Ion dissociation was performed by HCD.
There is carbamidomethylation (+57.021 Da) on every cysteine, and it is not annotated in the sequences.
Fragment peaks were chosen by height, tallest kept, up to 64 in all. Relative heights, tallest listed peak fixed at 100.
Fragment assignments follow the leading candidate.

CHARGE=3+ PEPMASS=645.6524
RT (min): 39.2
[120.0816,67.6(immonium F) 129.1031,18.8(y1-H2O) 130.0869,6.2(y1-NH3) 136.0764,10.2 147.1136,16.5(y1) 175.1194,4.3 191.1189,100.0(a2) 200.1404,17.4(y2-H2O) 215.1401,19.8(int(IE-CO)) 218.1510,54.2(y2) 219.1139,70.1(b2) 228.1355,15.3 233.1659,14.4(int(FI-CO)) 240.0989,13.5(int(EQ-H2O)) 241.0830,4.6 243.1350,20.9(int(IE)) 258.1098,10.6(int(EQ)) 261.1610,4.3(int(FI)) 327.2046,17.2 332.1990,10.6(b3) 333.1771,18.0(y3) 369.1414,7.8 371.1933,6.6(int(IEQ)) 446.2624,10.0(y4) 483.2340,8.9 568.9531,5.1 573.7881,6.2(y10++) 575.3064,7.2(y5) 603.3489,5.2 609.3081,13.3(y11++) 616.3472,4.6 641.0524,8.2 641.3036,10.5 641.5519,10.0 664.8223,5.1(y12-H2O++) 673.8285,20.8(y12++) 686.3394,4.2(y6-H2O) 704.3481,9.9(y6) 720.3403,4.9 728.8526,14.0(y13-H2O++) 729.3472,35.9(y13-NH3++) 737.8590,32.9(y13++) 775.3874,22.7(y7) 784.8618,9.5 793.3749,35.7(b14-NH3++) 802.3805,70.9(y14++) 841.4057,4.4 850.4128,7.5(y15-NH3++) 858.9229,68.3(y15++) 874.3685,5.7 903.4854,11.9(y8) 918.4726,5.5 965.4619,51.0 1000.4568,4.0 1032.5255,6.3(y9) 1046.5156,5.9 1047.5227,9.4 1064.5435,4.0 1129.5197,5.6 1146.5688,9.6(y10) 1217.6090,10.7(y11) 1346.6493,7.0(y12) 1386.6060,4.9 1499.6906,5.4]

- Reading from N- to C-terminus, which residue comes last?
  Lysine (K)

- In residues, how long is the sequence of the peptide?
  The peptide has 17 residues.

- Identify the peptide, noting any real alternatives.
  AFIEQEANEKAEEIDAK
Estimated probability: 99%
Other possibilities: none found

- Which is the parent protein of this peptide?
  V-type proton ATPase subunit E 1 (ATP6V1E1, P36543), residues 17 to 33; the same sequence is also encoded elsewhere (other genes: 1).